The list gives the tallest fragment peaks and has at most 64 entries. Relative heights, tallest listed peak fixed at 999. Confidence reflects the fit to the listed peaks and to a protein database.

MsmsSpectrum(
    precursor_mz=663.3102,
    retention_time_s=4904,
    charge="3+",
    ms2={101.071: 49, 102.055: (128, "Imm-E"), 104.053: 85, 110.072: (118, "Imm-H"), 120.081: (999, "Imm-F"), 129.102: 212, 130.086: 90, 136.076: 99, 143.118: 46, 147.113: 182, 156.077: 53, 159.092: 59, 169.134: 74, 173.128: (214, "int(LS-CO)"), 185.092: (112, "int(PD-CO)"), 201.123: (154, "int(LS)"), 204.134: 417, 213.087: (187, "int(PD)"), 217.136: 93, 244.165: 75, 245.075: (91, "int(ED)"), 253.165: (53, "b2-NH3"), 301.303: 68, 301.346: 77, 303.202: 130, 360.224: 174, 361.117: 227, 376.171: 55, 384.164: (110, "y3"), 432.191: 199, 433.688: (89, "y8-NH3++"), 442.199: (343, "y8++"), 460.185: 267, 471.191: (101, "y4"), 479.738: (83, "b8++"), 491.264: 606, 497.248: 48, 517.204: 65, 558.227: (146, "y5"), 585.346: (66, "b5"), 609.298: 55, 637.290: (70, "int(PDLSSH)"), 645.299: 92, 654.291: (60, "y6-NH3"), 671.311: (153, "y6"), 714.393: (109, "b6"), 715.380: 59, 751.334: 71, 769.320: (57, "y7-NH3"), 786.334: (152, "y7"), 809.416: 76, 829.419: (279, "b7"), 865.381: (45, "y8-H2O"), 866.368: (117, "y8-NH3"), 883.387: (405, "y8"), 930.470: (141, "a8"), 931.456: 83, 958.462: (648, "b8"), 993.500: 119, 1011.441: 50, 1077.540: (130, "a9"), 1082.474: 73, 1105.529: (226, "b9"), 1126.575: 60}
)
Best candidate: LRFPAEDEFPDLSSHNN
Certainty: 0.99
Alternative assignments: none
Modified residues: none | Molecular formula: C87H126N24O30 | Intensity explained: 57% | Backbone bonds with an ion: 10 of 16 | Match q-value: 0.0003 | Protein match: Creatine kinase B-type (Ckb, Q04447) | Measured neutral mass: 1986.909 Da | Specificity: one end was not made by the enzyme

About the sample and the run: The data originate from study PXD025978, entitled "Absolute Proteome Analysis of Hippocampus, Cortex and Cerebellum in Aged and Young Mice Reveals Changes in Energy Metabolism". The analysed material came from Mus musculus. Experimental condition: strain: C57BL/10J; extract: SDS lysate, MED FASP LysC and trypsin digest. The proteins underwent trypsin digestion. How were the spectra acquired? On Q Exactive HF, using HCD.